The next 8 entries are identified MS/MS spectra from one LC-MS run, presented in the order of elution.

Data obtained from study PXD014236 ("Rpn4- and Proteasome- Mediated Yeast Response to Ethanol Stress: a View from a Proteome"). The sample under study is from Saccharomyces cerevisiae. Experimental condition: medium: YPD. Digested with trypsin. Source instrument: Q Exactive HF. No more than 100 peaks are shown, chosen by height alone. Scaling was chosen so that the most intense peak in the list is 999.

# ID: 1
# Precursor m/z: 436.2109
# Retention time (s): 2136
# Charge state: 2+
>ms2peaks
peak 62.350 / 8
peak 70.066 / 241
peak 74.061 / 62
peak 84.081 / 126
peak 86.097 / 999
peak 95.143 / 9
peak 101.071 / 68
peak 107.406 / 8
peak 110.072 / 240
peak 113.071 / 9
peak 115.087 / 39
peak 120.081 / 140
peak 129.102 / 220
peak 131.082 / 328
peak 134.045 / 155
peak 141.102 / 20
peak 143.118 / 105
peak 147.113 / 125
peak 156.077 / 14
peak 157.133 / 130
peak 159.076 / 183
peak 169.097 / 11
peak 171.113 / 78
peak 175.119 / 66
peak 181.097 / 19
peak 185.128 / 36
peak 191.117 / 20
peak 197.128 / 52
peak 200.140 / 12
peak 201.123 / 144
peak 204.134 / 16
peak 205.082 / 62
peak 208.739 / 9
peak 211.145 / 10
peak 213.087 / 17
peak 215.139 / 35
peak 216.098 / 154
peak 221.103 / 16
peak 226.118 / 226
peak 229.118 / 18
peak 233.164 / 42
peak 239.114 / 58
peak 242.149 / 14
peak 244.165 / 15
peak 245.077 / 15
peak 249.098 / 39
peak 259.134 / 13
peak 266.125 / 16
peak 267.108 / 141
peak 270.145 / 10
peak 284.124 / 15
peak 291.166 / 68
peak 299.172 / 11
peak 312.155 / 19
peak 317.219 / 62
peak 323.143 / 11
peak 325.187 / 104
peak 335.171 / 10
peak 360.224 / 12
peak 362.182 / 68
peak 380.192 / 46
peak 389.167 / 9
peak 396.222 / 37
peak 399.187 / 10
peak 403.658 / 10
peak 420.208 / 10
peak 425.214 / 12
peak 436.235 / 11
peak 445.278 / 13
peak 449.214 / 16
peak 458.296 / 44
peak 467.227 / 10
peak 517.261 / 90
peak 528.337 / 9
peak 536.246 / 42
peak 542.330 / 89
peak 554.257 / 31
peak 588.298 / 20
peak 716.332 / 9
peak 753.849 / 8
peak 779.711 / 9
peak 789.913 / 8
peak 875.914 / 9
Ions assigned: immonium L/I 86.097; immonium H 110.072; y1 134.045; y2 205.082; a2 239.114; b2-H2O 249.098; b2 267.108; b3-H2O 362.182; b3 380.192; b4-H2O 449.214; b4 467.227; b5-H2O 536.246; b5 554.257
Putative peptide: HELSSLAD
Confidence: 85%
Elemental formula: C36H58N10O15
Share of listed intensity explained: 35%
Protein: Phosphoglycerate kinase (PGK1, P00560)
Position in protein: 150-157

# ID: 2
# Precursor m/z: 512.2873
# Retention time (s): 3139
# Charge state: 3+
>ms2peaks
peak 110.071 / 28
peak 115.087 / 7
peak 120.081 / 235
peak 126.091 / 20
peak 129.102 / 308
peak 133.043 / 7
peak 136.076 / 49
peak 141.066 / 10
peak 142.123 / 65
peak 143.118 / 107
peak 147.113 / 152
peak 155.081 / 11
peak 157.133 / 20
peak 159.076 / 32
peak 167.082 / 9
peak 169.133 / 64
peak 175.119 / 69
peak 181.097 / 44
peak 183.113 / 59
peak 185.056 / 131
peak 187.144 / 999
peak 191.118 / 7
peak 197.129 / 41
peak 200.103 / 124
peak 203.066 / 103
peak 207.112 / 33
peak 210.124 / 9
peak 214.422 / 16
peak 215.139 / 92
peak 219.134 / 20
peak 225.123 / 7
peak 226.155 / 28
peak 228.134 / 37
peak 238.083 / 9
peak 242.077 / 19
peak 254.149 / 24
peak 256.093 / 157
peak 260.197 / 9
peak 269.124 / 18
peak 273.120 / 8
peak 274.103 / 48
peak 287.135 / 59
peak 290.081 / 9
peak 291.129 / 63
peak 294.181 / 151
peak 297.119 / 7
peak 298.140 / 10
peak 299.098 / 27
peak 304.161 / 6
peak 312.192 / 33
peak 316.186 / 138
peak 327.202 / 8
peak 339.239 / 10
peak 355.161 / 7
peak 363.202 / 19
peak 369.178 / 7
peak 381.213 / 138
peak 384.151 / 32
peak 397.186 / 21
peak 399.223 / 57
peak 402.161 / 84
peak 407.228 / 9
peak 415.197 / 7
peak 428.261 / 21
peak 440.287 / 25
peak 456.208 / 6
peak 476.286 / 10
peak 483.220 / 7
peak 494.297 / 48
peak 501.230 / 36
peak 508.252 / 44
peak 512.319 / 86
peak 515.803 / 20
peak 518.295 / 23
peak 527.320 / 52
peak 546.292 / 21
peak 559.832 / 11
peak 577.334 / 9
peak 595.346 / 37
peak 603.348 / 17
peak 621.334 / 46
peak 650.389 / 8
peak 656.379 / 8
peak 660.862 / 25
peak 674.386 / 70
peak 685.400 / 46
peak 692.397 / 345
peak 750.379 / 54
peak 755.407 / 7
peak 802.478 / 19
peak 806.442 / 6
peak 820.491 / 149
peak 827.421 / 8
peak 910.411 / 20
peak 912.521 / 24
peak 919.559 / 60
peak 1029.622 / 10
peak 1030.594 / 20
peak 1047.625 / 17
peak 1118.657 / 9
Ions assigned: immonium F 120.081; y1-H2O 129.102; internal SA-H2O 141.066; y1 147.113; internal SA 159.076; internal DS-H2O 185.056; a2 187.144; b2-H2O 197.129; internal AQ 200.103; internal DS 203.066; b2 215.139; internal KP 226.155; internal QV 228.134; internal DSA-H2O 256.093; internal SAQ-H2O 269.124; internal DSA 274.103; internal SAQ 287.135; y2 294.181; internal PTL 312.192; internal KPT 327.202; y3-H2O 363.202; y3 381.213; internal PTLS 399.223; internal DSAQ 402.161; internal KPTL 440.287; y4-H2O 476.286; y4 494.297; y9-NH3^2+ 515.803; internal PTLSF 546.292; y10^2+ 559.832; y5-H2O 577.334; y5 595.346; y11^2+ 603.348; b12^2+ 621.334; y12^2+ 660.862; y6-H2O 674.386; y6 692.397; y7-H2O 802.478; y7 820.491; y8 919.559; y9-NH3 1030.594; y9 1047.625; y10 1118.657
Putative peptide: TLDSAQVKPTLSFK
Confidence: 99%
Elemental formula: C69H115N17O22
Share of listed intensity explained: 72%
Protein: Sphingolipid long chain base-responsive protein PIL1 (PIL1, P53252)
Position in protein: 262-275

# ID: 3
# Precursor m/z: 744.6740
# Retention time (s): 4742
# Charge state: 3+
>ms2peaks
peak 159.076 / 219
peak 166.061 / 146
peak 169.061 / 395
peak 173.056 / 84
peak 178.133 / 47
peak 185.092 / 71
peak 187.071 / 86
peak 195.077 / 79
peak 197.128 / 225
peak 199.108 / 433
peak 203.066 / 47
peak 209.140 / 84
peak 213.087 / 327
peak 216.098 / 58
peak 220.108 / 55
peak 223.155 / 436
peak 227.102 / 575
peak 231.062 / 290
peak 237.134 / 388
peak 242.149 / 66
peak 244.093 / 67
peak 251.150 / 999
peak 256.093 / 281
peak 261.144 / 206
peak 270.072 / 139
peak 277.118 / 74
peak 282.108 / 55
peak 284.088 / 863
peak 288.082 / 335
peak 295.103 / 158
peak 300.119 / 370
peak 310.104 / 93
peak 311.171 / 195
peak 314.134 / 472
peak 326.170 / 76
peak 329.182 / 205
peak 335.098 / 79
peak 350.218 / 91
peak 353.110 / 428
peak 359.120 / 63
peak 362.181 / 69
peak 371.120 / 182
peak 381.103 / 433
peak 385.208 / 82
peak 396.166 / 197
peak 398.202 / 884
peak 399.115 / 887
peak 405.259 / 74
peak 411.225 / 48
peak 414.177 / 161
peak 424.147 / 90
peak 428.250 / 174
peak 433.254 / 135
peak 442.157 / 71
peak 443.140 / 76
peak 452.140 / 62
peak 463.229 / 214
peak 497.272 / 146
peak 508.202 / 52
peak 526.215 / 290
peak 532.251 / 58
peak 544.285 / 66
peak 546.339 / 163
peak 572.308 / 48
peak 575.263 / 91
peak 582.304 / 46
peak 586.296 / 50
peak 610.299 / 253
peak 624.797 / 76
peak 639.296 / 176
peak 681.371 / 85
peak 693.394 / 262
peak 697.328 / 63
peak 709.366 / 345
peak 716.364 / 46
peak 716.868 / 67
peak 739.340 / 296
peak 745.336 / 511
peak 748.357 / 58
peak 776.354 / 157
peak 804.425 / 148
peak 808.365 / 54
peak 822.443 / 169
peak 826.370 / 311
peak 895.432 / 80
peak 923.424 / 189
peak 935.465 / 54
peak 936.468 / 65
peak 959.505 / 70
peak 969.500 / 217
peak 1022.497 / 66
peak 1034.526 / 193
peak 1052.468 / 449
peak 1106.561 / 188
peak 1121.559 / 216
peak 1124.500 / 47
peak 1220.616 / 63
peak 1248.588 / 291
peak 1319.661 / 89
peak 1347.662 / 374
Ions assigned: a2 159.076; b2-H2O 169.061; b2 187.071; y2 261.144; internal SPD-H2O 282.108; b3-H2O 284.088; internal GDD 288.082; internal SPD 300.119; internal PES 314.134; internal PDI 326.170; internal VHL 350.218; internal GDDA 359.120; internal HFE-H2O 396.166; y3 398.202; b4-H2O 399.115; internal HFE 414.177; internal PVVH 433.254; internal PDIH 463.229; y4 497.272; internal PESPD 526.215; internal PVVHL 546.339; internal PDIHF 610.299; internal PESPDI 639.296; y6 693.394; y12^2+ 716.364; y12^2+ M+1 716.868; internal PDIHFE 739.340; y7-H2O 804.425; y8 969.500; y9 1106.561
Putative peptide: EGDDAPESPDIHFEPVVHLE
Confidence: 90%
Elemental formula: C98H142N24O36
Share of listed intensity explained: 40%
Protein: Ran-specific GTPase-activating protein 1 (YRB1, P41920)
Position in protein: 53-72

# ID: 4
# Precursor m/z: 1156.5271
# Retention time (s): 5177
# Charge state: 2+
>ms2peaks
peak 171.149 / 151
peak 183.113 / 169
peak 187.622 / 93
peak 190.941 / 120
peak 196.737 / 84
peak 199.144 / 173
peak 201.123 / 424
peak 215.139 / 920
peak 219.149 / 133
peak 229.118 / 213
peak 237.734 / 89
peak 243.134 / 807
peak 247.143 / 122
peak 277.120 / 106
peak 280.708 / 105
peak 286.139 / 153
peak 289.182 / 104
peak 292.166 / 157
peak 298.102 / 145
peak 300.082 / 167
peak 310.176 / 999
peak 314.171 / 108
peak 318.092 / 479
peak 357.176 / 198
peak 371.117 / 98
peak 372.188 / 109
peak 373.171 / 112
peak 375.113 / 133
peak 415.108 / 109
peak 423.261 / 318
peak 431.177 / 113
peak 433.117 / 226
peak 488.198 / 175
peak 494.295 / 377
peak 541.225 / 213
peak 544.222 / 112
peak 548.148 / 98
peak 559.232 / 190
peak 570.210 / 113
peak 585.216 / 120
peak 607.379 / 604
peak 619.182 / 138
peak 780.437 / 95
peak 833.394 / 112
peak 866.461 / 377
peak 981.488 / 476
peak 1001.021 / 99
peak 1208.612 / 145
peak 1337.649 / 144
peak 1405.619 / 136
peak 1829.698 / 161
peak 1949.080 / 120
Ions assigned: internal DL-CO 201.123; a2 215.139; internal DL 229.118; b2 243.134; internal GDL 286.139; y2-H2O 292.166; internal DDS-H2O 300.082; y2 310.176; b3 314.171; internal DDS 318.092; internal LEN 357.176; internal IDSG 373.171; internal DSGD 375.113; y3 423.261; internal SDDL 431.177; internal DDSD 433.117; y4 494.295; b5 544.222; y5 607.379; y8 866.461; y9 981.488; y11 1208.612; y12 1337.649
Putative peptide: LEADDSDDLENIDSGDLALYK at M+1
Confidence: 99%
Elemental formula: C97H151N23O42
Share of listed intensity explained: 68%
Protein: Translation machinery-associated protein 17 (TMA17, Q12513)
Position in protein: 63-83

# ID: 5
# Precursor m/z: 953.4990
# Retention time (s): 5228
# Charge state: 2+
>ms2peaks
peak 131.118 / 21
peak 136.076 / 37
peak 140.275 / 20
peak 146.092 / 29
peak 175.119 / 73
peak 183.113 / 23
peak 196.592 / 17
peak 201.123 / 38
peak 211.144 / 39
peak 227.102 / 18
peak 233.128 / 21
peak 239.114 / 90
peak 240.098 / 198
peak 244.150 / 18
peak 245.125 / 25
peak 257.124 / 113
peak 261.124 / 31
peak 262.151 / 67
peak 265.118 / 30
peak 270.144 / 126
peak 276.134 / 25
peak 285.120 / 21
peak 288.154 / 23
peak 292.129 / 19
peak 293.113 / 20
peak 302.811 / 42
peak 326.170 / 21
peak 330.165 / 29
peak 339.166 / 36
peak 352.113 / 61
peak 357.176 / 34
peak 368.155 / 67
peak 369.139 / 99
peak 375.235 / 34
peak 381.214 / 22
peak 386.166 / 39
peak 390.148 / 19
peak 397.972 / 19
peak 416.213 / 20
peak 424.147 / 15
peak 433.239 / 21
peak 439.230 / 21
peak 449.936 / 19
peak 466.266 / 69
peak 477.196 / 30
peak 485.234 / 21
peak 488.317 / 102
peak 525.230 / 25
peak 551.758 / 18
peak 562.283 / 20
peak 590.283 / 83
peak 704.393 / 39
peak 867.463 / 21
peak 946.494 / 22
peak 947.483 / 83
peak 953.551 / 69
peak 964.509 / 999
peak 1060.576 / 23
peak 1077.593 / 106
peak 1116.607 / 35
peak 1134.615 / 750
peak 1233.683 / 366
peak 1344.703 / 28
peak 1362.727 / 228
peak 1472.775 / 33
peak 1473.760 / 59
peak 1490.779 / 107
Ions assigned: immonium Y 136.076; y1 175.119; internal SI-H2O 183.113; internal SI 201.123; internal LP 211.144; internal PY-CO 233.128; y2-NH3 245.125; internal QQ 257.124; internal PY 261.124; y2 262.151; b3-H2O 270.144; b3 288.154; internal SEL 330.165; internal QEV-H2O 339.166; internal QEV 357.176; internal QQE-H2O 368.155; y3 375.235; internal QQE 386.166; b4 416.213; internal PYSE 477.196; internal QQEV 485.234; y4 488.317; internal PYSEL 590.283; y6 704.393; y7 867.463; y8-H2O 946.494; y8-NH3 947.483; y8 964.509; y9-NH3 1060.576; y9 1077.593; y10-H2O 1116.607; y10 1134.615; y11 1233.683; y12-H2O 1344.703; y12 1362.727; y13-H2O 1472.775; y13-NH3 1473.760; y13 1490.779
Putative peptide: SSIQQEVGLPYSELLSR
Confidence: 99%
Elemental formula: C83H136N22O29
Share of listed intensity explained: 79%
Protein: Eukaryotic translation initiation factor 2 subunit beta (SUI3, P09064)
Position in protein: 121-137

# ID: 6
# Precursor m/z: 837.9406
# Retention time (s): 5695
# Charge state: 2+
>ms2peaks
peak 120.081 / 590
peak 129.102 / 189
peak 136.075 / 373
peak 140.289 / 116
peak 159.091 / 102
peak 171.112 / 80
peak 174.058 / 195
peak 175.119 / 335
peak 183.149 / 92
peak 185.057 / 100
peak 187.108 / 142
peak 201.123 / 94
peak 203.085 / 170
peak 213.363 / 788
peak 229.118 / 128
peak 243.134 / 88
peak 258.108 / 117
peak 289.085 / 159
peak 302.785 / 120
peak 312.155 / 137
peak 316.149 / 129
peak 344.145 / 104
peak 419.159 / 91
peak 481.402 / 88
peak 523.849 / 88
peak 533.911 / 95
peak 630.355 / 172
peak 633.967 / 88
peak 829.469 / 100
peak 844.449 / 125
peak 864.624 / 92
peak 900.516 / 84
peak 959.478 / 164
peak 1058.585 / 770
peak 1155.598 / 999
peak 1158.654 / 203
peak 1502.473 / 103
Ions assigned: y1 175.119; b2 203.085; internal TDV 316.149; b4 419.159; y7 829.469; y8 900.516; b10 959.478; y10 1058.585
Putative peptide: MATDVVGTALVEELAR
Confidence: 90%
Elemental formula: C71H123N19O25S
Share of listed intensity explained: 24%
Protein: Vacuolar aminopeptidase 1 (APE1, P14904)
Position in protein: 420-435

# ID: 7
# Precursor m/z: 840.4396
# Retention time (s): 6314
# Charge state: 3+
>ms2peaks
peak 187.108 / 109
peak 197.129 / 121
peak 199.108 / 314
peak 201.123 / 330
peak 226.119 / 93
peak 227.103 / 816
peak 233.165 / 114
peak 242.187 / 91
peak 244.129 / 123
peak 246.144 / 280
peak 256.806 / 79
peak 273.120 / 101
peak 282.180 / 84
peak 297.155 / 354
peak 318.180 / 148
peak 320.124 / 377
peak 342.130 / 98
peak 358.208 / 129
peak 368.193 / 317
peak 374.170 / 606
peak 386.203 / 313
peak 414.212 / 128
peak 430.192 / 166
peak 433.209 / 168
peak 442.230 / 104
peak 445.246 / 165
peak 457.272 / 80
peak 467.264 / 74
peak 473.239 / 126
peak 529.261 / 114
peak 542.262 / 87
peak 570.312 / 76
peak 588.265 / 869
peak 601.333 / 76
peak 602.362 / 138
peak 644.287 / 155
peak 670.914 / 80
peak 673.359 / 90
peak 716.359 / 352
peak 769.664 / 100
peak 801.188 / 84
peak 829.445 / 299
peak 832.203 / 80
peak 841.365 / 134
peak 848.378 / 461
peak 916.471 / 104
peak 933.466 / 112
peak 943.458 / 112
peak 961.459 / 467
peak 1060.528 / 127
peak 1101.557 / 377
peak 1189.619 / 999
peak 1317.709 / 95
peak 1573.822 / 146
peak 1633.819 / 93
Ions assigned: b2-H2O 226.119; b2-NH3 227.103; b2 244.129; y2 246.144; internal GGAS 273.120; b3-H2O 297.155; internal GFL 318.180; internal DGF 320.124; internal PEF 374.170; b4 430.192; internal DGFL 433.209; internal PEFV 473.239; b5 529.261; internal PEFVD 588.265; b6 644.287; b8 848.378; a9 933.466; b9-H2O 943.458; b9 961.459; b10 1060.528; b16 1573.822
Putative peptide: DKADVDGFLVGGASLKPEFVDIIN
Confidence: 90%
Elemental formula: C114H179N27O37
Share of listed intensity explained: 50%
Protein: Triosephosphate isomerase (TPI1, P00942)
Position in protein: 222-245

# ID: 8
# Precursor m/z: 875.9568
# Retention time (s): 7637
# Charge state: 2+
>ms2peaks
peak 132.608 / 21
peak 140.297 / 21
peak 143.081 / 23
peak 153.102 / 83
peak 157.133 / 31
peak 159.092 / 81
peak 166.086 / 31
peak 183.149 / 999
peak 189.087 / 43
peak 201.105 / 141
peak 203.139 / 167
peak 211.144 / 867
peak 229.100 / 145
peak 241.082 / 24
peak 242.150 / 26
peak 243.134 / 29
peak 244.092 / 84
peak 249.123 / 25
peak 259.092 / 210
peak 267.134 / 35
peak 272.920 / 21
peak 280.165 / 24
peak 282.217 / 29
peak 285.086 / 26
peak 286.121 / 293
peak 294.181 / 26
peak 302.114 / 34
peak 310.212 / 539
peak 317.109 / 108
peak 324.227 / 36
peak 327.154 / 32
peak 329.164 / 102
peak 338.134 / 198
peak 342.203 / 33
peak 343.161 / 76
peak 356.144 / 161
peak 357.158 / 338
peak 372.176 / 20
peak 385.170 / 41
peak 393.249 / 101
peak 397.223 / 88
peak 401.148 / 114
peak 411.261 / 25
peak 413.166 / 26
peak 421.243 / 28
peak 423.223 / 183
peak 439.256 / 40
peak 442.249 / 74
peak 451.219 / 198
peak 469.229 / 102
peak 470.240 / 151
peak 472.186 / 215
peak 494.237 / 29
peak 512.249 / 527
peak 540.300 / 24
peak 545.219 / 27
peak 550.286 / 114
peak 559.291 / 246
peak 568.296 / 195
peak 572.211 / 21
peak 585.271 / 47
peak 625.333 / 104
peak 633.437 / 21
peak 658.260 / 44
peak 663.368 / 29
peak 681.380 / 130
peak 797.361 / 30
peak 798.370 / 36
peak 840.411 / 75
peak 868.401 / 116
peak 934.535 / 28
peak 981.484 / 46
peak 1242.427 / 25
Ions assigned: immonium W 159.092; y2 203.139; b2-H2O 241.082; internal GAL 242.150; b2 259.092; internal PMG 286.121; internal PIV 310.212; internal LPI 324.227; b3-H2O 338.134; b3 356.144; internal PMGA 357.158; internal PIW 397.223; internal DPMG 401.148; internal EPIV 439.256; b4-H2O 451.219; b4 469.229; internal PMGAL 470.240; internal PIWD 512.249; a5 540.300; b5-H2O 550.286; y6 559.291; b5 568.296; b6-H2O 663.368; b6 681.380
Putative peptide: EEPIVLPIWDPMGALA
Confidence: 90%
Elemental formula: C82H127N17O23S
Share of listed intensity explained: 48%
Protein: Cysteine proteinase 1, mitochondrial (LAP3, Q01532)
Position in protein: 467-482